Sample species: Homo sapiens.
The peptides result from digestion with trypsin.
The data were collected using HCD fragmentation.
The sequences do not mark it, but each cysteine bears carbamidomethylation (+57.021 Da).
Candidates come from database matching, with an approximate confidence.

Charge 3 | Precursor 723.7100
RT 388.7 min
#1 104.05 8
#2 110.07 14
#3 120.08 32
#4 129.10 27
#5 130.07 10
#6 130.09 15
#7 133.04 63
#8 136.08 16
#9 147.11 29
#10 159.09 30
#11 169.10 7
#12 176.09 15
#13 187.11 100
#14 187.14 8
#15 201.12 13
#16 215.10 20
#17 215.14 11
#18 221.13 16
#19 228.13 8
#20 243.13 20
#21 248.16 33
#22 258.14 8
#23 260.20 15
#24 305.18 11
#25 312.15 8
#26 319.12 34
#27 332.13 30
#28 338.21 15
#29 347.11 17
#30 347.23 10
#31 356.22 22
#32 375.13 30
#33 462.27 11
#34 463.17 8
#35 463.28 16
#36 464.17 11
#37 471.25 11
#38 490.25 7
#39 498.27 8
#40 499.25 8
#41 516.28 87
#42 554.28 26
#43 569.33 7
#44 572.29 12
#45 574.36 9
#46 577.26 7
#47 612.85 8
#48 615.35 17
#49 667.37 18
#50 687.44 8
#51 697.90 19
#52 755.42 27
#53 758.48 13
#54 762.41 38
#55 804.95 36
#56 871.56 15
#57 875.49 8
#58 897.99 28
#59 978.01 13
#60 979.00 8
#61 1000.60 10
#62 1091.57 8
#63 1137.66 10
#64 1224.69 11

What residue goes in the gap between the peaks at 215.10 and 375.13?
Taking the difference yields 160.03, in agreement with cysteine (C) with carbamidomethylation, residue mass 160.03.

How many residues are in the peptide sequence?
Peptide length = 19 residues.

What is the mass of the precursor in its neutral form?
The calculation (m/z − 1.00728) × 3 returns 2168.108 Da.

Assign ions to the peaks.
y1 +K at 147.11, y2 +T at 248.16, y3 +V at 347.23, y5 +NL at 574.36, y6 +I at 687.44, y7 +A at 758.48, y8 +L at 871.56, y9 +E at 1000.60, y10 +H at 1137.66, y10²⁺ at 569.33, y11 +S at 1224.69, y11²⁺ at 612.85, y13²⁺ +GI at 697.90, y14²⁺ +D at 755.42, y15²⁺ +V at 804.95, y16²⁺ +W at 897.99, y17²⁺ +C at 978.01, b2 +DV at 215.10, b3 +C at 375.13, y1-H2O at 129.10, y1-NH3 at 130.09, a2 at 187.11, internal IS at 201.12, internal EL-CO at 215.14, internal IN at 228.13, internal EL at 243.13, Imm-H at 110.07, Imm-C(cam) at 133.04, Imm-W at 159.09

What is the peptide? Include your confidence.
#1 DVCWVDGISHELAINLVTK, probability 0.90

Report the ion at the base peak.
The signal at m/z 187.11 is annotated a2: the first 2 residues (DV), charge 1+, minus CO.